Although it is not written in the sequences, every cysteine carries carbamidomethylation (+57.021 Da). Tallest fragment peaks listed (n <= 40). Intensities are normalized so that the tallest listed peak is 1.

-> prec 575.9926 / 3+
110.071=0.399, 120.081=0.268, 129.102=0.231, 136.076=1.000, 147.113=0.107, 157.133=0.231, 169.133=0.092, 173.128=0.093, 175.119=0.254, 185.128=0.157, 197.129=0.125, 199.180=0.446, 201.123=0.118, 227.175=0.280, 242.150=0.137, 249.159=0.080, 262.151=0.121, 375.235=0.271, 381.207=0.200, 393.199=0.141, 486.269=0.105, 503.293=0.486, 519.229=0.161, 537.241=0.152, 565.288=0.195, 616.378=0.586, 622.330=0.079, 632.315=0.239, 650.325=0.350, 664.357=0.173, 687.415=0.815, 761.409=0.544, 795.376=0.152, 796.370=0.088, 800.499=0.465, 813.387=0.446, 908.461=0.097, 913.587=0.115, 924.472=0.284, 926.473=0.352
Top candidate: EVGHNIYILALQLSR
Probability: 99%
Theoretical neutral mass: 1724.9574 Da
Matched intensity: 76%
Bonds covered: 10 of 14
Protein match: Inositol 1,4,5-trisphosphate-gated calcium channel ITPR3 (Itpr3, P70227)
Residues: 2047-2061
Observed mass: 1724.956 Da
Assignments: [(110.071, "Imm-H"), (136.076, "Imm-Y"), (157.133, "int LA-CO"), (175.119, "y1"), (185.128, "int LA"), (199.180, "int IL-CO"), (201.123, "a2"), (227.175, "int IL"), (242.150, "int LQ"), (262.151, "y2"), (375.235, "y3"), (486.269, "y4-NH3"), (503.293, "y4"), (519.229, "b5-H2O"), (537.241, "b5"), (616.378, "y5"), (622.330, "a6"), (632.315, "b6-H2O"), (650.325, "b6"), (687.415, "y6"), (795.376, "b7-H2O"), (796.370, "b7-NH3"), (800.499, "y7"), (813.387, "b7"), (908.461, "b8-H2O"), (913.587, "y8"), (926.473, "b8")]

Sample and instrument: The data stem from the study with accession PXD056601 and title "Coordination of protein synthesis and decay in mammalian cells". The sample comes from Mus musculus. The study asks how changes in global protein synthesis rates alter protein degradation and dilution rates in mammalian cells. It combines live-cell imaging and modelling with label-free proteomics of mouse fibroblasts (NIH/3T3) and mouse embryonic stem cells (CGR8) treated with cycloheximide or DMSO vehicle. Proteins were proteolysed with trypsin. Recorded with HCD fragmentation (instrument: Orbitrap Exploris 480).